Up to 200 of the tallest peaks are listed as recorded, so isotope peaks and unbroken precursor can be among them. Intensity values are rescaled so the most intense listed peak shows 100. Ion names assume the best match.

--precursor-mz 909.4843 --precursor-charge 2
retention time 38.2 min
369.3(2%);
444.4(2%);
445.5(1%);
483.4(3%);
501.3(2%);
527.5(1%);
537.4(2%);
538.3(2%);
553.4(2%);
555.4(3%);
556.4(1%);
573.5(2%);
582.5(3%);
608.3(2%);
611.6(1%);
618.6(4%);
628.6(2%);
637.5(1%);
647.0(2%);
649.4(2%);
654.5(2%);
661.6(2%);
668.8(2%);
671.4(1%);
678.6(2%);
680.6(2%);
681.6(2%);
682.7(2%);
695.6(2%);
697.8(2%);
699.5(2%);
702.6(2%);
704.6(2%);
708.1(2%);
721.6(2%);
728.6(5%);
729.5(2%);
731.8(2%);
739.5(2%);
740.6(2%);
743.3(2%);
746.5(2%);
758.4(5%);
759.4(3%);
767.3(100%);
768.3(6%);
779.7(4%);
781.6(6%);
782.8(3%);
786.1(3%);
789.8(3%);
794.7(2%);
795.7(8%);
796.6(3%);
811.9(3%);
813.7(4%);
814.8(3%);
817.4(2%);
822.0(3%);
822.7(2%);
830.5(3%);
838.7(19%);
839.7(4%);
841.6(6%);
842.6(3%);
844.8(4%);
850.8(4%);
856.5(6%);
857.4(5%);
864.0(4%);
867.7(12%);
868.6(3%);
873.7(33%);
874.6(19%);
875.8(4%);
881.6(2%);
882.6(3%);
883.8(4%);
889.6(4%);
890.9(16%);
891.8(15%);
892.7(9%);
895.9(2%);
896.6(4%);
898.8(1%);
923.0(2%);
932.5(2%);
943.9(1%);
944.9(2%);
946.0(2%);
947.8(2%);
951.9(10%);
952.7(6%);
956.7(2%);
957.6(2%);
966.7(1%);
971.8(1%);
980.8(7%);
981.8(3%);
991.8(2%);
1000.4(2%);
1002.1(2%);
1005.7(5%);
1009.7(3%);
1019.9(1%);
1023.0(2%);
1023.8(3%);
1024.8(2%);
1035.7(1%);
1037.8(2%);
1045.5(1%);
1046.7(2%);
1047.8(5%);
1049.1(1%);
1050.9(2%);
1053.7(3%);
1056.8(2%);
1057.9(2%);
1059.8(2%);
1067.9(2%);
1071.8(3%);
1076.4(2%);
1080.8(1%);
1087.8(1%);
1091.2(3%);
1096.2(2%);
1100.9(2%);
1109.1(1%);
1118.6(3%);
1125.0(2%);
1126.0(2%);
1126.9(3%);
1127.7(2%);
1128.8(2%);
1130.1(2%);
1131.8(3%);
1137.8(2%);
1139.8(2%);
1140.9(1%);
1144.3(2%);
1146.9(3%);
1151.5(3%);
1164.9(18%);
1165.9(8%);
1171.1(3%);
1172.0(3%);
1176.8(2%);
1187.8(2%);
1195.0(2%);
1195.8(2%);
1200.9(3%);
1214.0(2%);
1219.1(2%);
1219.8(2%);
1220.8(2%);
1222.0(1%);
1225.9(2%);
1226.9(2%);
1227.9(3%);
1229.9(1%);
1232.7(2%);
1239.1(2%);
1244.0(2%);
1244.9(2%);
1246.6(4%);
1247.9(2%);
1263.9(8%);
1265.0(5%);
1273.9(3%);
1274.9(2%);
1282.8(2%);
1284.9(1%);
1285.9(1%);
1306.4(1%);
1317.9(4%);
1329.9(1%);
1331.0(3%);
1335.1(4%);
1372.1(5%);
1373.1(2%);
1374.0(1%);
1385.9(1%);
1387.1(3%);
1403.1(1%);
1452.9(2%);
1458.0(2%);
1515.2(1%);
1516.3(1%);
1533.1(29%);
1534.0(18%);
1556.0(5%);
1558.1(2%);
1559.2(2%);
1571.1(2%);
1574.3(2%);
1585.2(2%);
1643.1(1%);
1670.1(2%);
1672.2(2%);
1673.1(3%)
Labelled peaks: y5 (618.6) | y6 (781.6) | y7 (838.7) | y8 (951.9) | y10 (1164.9) | y11 (1263.9) | y14 (1533.1) | y14^2 (767.3) | b5 (555.4) | b8 (867.7) | b9 (980.8) | b10 (1037.8) | b11 (1200.9) | b13 (1458.0) | b14 (1571.1) | y10-18 (1146.9) | y12-17 (1317.9) | b5-18 (537.4) | y6 M+1 (782.8) | b8 M+1 (868.6) | y8 M+1 (952.7) | b9 M+1 (981.8) | y10 M+1 (1165.9) | y11 M+1 (1265.0) | y14 M+1 (1534.0)
Putative IDs: {"[Carbamidomethyl]-VEPTAVNVLGYEQITK": 0.70}
Precursor neutral mass: 1816.954 Da

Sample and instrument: The study's record names Mycoplasmoides genitalium G37 and Mycoplasma mycoides subsp. capri str. GM12. Stationary-phase cells grown in SP4 with maltose, PBS-washed, osmotically lysed, membranes pelleted at 36,000 x g; Rapigest, reduction/alkylation, trypsin/Lys-C digest, C18 cleanup; nanoLC C18 on Orbitrap Velos Pro, top-18 CID DDA. Enzyme used for proteolysis: trypsin. Note that the instrument was LTQ Orbitrap Velos Pro. The fragment scans are low resolution (about ±0.5 m/z).